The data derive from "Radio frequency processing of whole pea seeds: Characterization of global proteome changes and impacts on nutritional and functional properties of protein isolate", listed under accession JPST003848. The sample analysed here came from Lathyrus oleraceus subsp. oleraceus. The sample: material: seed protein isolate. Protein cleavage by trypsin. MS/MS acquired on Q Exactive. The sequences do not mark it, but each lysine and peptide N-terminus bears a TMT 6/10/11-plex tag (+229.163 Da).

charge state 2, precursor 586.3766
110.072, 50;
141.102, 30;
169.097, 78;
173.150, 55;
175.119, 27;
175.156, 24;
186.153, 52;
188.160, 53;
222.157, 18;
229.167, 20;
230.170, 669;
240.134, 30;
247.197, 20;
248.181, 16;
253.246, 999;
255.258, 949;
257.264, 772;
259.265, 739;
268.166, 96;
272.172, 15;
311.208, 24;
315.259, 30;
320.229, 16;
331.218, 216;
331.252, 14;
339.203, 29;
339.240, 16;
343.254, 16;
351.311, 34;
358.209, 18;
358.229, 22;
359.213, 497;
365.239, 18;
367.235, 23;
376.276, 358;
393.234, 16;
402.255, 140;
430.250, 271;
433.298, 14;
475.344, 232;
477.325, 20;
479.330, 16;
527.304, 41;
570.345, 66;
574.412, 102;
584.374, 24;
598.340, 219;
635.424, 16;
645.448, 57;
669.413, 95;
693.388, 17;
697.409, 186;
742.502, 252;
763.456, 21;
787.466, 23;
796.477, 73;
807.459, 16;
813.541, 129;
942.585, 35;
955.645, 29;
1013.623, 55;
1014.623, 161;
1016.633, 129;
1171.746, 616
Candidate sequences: {"EAPAVVK": "confident, 99%"}
Elemental formula: C48[13C]8H96N10[15N]2O14
Calculated monoisotopic mass: 1170.7378 Da
Error: +0.7 ppm
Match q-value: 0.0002
Measured neutral mass: 1170.739 Da
Stretches of unproven order: none
Annotation: {"tag ion": 230.170, "internal APA": 240.134, "internal PAV": 268.166, "a1": 331.218, "internal APAV": 339.203, "b1": 359.213, "internal PAVV": 367.235, "y1": 376.276, "a2": 402.255, "b2": 430.250, "y2": 475.344, "b3": 527.304, "a4": 570.345, "y3": 574.412, "b4": 598.340, "y4": 645.448, "a5": 669.413, "b5": 697.409, "y5": 742.502, "b6": 796.477, "y6": 813.541, "precursor": 1171.746}